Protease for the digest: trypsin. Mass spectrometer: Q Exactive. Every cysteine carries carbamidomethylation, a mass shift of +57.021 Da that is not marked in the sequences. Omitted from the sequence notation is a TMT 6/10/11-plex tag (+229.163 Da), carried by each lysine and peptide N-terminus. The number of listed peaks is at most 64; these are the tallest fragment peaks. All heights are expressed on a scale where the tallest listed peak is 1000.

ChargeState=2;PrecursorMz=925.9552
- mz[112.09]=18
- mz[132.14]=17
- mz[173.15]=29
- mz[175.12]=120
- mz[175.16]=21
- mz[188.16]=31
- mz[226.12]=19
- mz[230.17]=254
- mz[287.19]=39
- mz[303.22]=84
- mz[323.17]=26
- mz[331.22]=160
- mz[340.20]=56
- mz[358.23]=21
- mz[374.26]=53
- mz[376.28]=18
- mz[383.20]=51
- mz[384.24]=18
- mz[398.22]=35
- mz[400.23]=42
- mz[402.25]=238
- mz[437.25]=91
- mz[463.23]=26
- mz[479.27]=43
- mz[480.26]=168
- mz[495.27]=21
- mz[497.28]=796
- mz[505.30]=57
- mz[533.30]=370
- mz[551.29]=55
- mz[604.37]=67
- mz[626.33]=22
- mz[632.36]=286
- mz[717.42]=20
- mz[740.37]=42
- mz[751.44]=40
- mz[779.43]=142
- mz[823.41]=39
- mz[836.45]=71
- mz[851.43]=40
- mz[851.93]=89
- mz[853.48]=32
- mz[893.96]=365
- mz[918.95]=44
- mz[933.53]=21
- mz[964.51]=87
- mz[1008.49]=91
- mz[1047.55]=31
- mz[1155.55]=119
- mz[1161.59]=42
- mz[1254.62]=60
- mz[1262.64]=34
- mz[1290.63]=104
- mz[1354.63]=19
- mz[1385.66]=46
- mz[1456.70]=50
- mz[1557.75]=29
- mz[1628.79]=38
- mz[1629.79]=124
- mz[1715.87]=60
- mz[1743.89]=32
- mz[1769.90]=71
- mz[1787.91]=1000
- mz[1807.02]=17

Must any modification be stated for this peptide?
Yes, record oxidation on M8.

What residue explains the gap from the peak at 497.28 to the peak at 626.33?
The spacing comes out at 129.05. That corresponds to glutamate (E), residue mass 129.04.

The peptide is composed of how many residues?
Residues: 15.

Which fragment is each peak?
112.09: immonium R-NH3, 175.12: y1+, 226.12: internal PGA, 230.17: whole tag, 303.22: a1+, 323.17: internal PPGA, 331.22: b1+, 374.26: a2+, 383.20: y4-NH3+, 384.24: b2-H2O+, 400.23: y4+, 402.25: b2+, 480.26: y5-NH3+, 497.28: y5+, 505.30: a3+, 533.30: b3+, 604.37: a4+, 626.33: y6+, 632.36: b4+, 740.37: y7+, 751.44: a5+, 779.43: b5+, 823.41: y8-CH4SO+, 836.45: b6+, 893.96: prec-CH4SO++, 964.51: b7+, 1008.49: y10-CH4SO+, 1047.55: b8-CH4SO+, 1155.55: y11-CH4SO+, 1161.59: b9-CH4SO+, 1254.62: y12-CH4SO+, 1290.63: b10-CH4SO+, 1354.63: b10+, 1385.66: y13-CH4SO+, 1456.70: y14-CH4SO+

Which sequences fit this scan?
TAMVFGQM[+15.9949]NEPPGAR 99%

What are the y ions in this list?
y1, y4, y5, y6 and y7.

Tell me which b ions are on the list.
b1, b2, b3, b4, b5, b6, b7 and b10.

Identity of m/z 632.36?
Peak m/z 632.36 -> b4+: the first 4 residues (TAMV), charge 1+.

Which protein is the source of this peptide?
ATP synthase subunit beta (atpD, P63679), residues 208 to 222.